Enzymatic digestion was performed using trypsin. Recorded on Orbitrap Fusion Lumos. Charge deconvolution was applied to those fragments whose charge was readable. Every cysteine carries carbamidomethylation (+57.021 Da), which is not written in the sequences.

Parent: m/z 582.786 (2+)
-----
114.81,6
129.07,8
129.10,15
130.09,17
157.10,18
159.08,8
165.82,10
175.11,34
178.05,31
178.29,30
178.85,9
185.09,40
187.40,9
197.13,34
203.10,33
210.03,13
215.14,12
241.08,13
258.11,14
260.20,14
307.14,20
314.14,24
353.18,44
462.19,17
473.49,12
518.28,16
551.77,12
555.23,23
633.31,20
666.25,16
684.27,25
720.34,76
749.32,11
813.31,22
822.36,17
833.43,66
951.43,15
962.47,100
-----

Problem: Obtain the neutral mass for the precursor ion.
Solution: The m/z less the proton mass (1.00728), all multiplied by 2, is 1163.557 Da.

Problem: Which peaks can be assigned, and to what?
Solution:
y2 +IK: 260.20
y4 +EE: 518.28
y5 +D: 633.31
y6 +S: 720.34
y7 +I: 833.43
y8 +E: 962.47
b2 +TT: 203.10
y1-H2O: 129.10
y1-NH3: 130.09
b2-H2O: 185.09
b3-H2O: 314.14
a2: 175.11

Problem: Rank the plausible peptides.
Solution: TTEISDEEIK
P(correct): 99%

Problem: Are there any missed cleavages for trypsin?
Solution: None.